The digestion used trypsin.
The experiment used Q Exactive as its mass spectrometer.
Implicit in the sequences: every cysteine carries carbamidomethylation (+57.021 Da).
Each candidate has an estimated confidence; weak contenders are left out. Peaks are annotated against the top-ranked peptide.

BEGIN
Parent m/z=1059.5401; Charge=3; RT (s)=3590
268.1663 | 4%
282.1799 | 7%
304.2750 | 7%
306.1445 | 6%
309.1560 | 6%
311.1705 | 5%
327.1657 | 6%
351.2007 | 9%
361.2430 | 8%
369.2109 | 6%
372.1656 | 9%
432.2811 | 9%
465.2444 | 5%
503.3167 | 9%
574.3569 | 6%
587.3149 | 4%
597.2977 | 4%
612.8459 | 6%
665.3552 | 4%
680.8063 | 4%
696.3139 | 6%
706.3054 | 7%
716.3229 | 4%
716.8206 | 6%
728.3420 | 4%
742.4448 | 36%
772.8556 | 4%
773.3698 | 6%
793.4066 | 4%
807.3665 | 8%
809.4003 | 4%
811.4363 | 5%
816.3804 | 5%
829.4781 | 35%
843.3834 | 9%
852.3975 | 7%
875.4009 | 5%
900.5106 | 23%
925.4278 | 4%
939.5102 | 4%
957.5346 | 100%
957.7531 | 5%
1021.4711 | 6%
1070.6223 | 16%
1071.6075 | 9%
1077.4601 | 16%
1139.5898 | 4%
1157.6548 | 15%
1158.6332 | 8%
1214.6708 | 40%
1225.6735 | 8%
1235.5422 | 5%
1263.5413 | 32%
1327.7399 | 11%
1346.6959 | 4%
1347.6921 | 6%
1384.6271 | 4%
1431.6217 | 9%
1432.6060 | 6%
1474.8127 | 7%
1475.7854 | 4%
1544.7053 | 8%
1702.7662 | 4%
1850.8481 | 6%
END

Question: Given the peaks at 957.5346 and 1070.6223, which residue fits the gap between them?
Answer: That is a gap of 113.0877, so it matches leucine or isoleucine (L/I) (residue mass 113.0841).

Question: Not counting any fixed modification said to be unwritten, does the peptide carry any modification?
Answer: No, none.

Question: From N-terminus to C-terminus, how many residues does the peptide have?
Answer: Peptide length = 32 residues.

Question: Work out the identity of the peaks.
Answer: 361.24 -> y3+; 432.28 -> y4+; 503.32 -> y5+; 574.36 -> y6+; 742.44 -> y8+; 829.48 -> y9+; 900.51 -> y10+; 957.53 -> y11+; 1070.62 -> y12+; 1157.65 -> y13+; 1214.67 -> y14+; 1327.74 -> y15+; 1474.81 -> y16+; 372.17 -> b3+; 728.34 -> b7+; 875.40 -> b8+; 1077.46 -> b10+; 1263.54 -> b11+; 680.81 -> b12++; 1431.62 -> b13+; 716.32 -> b13++; 1544.71 -> b14+; 772.86 -> b14++; 816.38 -> b15++; 1702.77 -> b16+; 925.43 -> b17++; 939.51 -> y11-H2O+; 807.37 -> b15-H2O++; 1235.54 -> a11+; 282.18 -> PAL internal; 306.14 -> SAF internal; 311.17 -> PAAA internal; 327.17 -> ASPA internal; 369.21 -> PALS internal; 587.31 -> PALSAF internal; 716.82 -> b13++ iso1

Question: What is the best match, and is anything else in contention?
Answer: {"YAHPTSAFSDWPALSAFLGSLGASPAAAATLK": 0.99}